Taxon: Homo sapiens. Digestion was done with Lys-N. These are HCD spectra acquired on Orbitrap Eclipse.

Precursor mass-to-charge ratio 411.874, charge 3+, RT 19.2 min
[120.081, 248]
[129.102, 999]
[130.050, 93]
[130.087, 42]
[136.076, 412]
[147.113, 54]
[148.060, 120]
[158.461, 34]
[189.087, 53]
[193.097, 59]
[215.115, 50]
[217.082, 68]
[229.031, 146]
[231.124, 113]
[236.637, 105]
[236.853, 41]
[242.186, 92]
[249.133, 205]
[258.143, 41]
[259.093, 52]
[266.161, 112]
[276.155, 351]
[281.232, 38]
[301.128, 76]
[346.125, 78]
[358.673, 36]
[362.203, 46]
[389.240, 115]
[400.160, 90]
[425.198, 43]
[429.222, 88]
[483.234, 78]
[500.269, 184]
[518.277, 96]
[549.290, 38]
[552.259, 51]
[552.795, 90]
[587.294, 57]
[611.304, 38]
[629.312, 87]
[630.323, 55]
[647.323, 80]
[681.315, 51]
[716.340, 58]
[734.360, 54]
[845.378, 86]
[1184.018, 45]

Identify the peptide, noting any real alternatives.
KHYASEEIKE (0.99)

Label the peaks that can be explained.
| m/z | ion |
|---|---|
| 130.050 | y1-H2O |
| 136.076 | Imm-Y |
| 148.060 | y1 |
| 189.087 | int. SE-CO |
| 215.115 | b3^2+ |
| 217.082 | int. SE |
| 242.186 | int. IK |
| 249.133 | b2-NH3 |
| 258.143 | y2-H2O |
| 259.093 | int. EE |
| 266.161 | b2 |
| 276.155 | y2 |
| 301.128 | int. HY |
| 346.125 | int. SEE |
| 358.673 | b6^2+ |
| 389.240 | y3 |
| 429.222 | b3 |
| 483.234 | b4-NH3 |
| 500.269 | b4 |
| 518.277 | y4 |
| 587.294 | b5 |
| 629.312 | y5-H2O |
| 647.323 | y5 |
| 716.340 | b6 |
| 734.360 | y6 |
| 845.378 | b7 |

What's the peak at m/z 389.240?
That peak, m/z 389.240, is y3: the last 3 residues (IKE), charge 1+.

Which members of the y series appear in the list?
y1, y2, y3, y4, y5 and y6.

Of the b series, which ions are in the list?
b2, b3, b4, b5, b6 and b7.

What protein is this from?
Spectrin beta chain, non-erythrocytic 1 (SPTBN1, Q01082), residues 1981 to 1990.